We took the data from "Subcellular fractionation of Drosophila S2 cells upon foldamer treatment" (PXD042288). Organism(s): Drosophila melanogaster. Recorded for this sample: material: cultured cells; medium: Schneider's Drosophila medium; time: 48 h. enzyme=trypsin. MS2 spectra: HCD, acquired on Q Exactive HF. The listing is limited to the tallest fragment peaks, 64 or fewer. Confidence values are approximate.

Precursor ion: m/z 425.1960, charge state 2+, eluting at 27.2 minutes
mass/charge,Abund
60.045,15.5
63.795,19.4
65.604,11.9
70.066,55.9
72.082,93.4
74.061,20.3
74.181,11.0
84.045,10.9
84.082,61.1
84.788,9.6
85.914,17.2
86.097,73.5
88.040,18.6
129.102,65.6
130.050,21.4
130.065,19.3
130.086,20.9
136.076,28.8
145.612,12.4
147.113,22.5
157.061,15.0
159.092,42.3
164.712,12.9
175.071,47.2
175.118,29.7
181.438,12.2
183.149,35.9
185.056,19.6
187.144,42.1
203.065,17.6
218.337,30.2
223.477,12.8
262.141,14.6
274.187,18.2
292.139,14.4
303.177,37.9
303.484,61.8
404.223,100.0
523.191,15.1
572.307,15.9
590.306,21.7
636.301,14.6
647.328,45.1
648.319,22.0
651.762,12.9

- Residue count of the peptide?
  Number of residues: 8.

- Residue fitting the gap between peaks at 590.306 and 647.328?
  A residue mass of 57.021, that of glycine (G), matches the observed gap of 57.022.

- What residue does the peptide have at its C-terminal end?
  R (arginine).

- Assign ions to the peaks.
  175.118 -> y1 | 303.177 -> y3 | 404.223 -> y4 | 590.306 -> y5 | 647.328 -> y6 | 203.065 -> b2 | 185.056 -> b2-H2O | 88.040 -> a1 | 175.071 -> a2 | 60.045 -> S immonium | 74.061 -> T immonium | 159.092 -> W immonium

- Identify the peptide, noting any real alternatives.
  DSGWTGAR
Confidence: confident, 99%

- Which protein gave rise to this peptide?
  Leucine carboxyl methyltransferase 1 (BG:DS09217.4, M9NF32), residues 264 to 271.

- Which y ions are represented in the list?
  y1, y3, y4, y5 and y6.

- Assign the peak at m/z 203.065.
  It is b2 at m/z 203.065: the first 2 residues (DS), charge 1+.